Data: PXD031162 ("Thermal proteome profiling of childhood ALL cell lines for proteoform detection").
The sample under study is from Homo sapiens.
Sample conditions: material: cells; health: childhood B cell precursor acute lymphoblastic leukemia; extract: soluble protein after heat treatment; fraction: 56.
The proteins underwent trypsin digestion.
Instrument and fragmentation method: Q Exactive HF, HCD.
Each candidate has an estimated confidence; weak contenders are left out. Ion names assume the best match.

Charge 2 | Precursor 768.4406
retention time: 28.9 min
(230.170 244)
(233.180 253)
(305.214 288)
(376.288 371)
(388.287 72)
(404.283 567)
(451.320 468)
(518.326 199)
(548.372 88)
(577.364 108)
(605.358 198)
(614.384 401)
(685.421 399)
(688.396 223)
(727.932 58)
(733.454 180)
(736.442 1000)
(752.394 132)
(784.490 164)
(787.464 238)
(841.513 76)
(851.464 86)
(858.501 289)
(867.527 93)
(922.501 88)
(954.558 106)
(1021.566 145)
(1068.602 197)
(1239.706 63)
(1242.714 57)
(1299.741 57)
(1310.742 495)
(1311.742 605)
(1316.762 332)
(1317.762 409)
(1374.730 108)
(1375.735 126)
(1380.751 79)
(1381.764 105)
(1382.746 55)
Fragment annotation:
305.214 → cleaved tag
376.288 → a1
404.283 → b1
451.320 → y1
518.326 → b2
577.364 → a3
605.358 → b3
614.384 → y2
685.421 → y3
688.396 → b4-CH4SO
736.442 → precursor-CH4SO²⁺
752.394 → b4
784.490 → y4
787.464 → b5-CH4SO
851.464 → b5
858.501 → b6-CH4SO
867.527 → y5-CH4SO
922.501 → b6
954.558 → y6-CH4SO
1021.566 → b7-CH4SO
1068.602 → y7-CH4SO
Possible identities:
1) [TMTpro]-VNSM[Oxidation]VAYK[TMTpro] - almost certain, 99%
Theoretical neutral mass: 1534.8674 Da
Residues whose order the peaks leave open: none